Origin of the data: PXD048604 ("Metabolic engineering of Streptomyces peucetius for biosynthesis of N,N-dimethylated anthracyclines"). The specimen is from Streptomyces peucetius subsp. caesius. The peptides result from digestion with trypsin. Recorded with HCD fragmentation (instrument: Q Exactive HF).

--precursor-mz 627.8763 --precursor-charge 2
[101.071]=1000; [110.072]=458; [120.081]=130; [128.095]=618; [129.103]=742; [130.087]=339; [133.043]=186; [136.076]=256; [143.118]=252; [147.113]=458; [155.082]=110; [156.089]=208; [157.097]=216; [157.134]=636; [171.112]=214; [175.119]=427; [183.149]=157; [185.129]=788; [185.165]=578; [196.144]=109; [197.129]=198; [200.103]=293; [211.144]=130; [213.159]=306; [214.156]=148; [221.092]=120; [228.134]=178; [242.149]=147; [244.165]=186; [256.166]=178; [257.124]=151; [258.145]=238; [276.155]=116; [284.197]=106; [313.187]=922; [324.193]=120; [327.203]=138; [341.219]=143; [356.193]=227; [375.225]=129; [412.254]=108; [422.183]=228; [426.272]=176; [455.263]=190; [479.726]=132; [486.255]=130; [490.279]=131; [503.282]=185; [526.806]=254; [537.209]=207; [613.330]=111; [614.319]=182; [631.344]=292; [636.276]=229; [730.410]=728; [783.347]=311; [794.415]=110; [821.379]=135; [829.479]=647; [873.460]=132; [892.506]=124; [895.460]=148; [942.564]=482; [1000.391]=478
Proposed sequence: IAQLVVQQVEK, probability 0.99
Modifications: none
Calculated monoisotopic mass: 1253.7343 Da
Matched intensity: 52%
Backbone bonds with an ion: 9 of 10
Source protein: Deoxyuridine 5'-triphosphate nucleotidohydrolase (dut, A0ABY6IDJ1)
Protein positions: 113-123
Neutral mass: 1253.738 Da
Explained peaks:
147.113,y1
276.155,y2
375.225,y3
503.282,y4
631.344,y5
730.410,y6
829.479,y7
942.564,y8
185.129,b2
313.187,b3
426.272,b4
129.103,y1-H2O
130.087,y1-NH3
258.145,y2-H2O
486.255,y4-NH3
613.330,y5-H2O
614.319,y5-NH3
526.806,y9-H2O²⁺
157.134,a2
327.203,VVQ internal
341.219,QLV internal
356.193,VQQ internal
412.254,AQLV internal
455.263,VVQQ internal
101.071,immonium Q
Another precursor seems to contribute: VGVGC(cam)FVDSC(cam)R, charge 2, m/z 628.28; its peaks: b2 157.097, y1 175.119, b3 256.166, y3 422.183, y4 537.209, y5 636.276, y6 783.347